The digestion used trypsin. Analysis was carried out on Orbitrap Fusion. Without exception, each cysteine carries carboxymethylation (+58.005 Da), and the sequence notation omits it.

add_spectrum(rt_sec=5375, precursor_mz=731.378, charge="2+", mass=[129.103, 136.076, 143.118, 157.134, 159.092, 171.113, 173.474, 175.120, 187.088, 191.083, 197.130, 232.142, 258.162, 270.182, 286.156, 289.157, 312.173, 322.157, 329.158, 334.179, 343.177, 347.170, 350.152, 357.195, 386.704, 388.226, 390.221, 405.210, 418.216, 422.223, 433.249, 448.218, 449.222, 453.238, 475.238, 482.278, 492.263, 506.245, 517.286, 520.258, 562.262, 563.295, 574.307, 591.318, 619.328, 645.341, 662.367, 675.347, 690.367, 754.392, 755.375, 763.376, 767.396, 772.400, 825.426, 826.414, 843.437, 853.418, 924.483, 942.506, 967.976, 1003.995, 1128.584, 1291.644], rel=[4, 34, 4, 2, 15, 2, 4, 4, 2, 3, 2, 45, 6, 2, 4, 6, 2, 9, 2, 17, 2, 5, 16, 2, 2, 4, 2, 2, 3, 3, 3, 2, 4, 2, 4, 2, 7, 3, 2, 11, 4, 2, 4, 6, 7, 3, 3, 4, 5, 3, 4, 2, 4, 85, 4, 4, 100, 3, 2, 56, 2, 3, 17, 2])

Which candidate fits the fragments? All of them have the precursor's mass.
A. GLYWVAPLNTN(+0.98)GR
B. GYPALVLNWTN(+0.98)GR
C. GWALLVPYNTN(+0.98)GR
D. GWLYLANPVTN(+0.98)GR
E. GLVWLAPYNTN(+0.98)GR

GLYWVAPLNTN(+0.98)GR, labeled A. Counting the matched b and y ions gives 18 for A, 4 for B, 6 for C, 7 for D and 8 for E.

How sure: almost certain, 99%
Assigned peaks: 136.08 is immonium Y; 143.12 is a2; 159.09 is immonium W; 171.11 is b2; 175.12 is y1; 232.14 is y2; 258.16 is internal WV-CO; 286.16 is internal WV; 322.16 is internal YW-CO; 329.16 is y3-H2O; 334.18 is b3; 347.17 is y3; 350.15 is internal YW; 357.20 is internal WVA; 386.70 is y7++; 422.22 is y8++; 448.22 is y4; 449.22 is internal YWV; 492.26 is a4; 520.26 is b4; 562.26 is y5; 619.33 is b5; 662.37 is a6; 675.35 is y6; 690.37 is b6; 754.39 is y7-H2O; 755.38 is y7-NH3; 772.40 is y7; 825.43 is y8-H2O; 826.41 is y8-NH3; 843.44 is y8; 942.51 is y9; 1128.58 is y10; 1291.64 is y11